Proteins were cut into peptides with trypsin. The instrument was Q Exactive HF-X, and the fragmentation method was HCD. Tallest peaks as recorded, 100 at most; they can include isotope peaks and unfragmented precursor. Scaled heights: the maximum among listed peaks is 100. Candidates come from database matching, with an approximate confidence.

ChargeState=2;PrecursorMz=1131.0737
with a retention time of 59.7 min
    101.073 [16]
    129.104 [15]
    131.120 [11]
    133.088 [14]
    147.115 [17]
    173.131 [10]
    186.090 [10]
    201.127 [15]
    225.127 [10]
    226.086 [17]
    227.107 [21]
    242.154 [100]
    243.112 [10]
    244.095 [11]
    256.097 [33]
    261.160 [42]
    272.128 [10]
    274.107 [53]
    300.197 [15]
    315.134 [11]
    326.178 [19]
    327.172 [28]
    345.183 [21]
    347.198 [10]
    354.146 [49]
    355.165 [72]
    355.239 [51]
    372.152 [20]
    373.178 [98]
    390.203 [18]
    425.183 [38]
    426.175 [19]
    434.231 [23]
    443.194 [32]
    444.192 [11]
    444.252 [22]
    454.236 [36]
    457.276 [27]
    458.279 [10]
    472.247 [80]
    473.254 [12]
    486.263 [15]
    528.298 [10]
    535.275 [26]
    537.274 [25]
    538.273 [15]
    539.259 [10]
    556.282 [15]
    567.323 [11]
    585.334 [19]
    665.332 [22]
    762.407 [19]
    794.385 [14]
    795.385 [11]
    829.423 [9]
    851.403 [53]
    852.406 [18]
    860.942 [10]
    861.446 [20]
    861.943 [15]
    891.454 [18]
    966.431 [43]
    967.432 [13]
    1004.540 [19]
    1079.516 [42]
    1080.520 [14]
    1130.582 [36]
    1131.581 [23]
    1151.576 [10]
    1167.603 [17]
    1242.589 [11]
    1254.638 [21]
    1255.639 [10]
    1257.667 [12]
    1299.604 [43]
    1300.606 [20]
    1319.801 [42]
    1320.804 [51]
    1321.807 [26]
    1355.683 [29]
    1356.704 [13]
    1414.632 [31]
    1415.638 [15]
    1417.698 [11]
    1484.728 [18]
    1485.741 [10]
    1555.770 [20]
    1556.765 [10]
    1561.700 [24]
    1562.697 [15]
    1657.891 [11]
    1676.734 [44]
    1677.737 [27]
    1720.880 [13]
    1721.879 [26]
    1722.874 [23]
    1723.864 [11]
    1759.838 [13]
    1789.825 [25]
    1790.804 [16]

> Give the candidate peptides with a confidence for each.
IQLFGM[Oxidation]AETSYLENLTSAEK [99%]

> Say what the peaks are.
101.073 immonium Q; 129.104 y1-H2O+; 147.115 y1+; 225.127 b2-NH3+; 242.154 b2+; 347.198 y3+; 355.239 b3+; 434.231 y4+; 535.275 y5+; 762.407 y7+; 891.454 y8+; 1004.540 y9+; 1167.603 y10+; 1254.638 y11+; 1255.639 y11+ isotope; 1355.683 y12+; 1484.728 y13+; 1485.741 y13+ isotope; 1555.770 y14+; 1556.765 y14+ isotope; 1759.838 y16+
Probably co-isolated: GDTVVIDFDGYLDGEQFEGGK (2+), giving 261.160 y3+; 274.107 b3+; 373.178 b4+; 390.203 y4+; 472.247 b5+; 537.274 y5+; 585.334 b6+; 665.332 y6+; 851.403 y8+; 966.431 y9+; 1079.516 y10+; 1242.589 y11+; 1299.604 y12+; 1414.632 y13+; 1561.700 y14+; 1676.734 y15+; 1789.825 y16+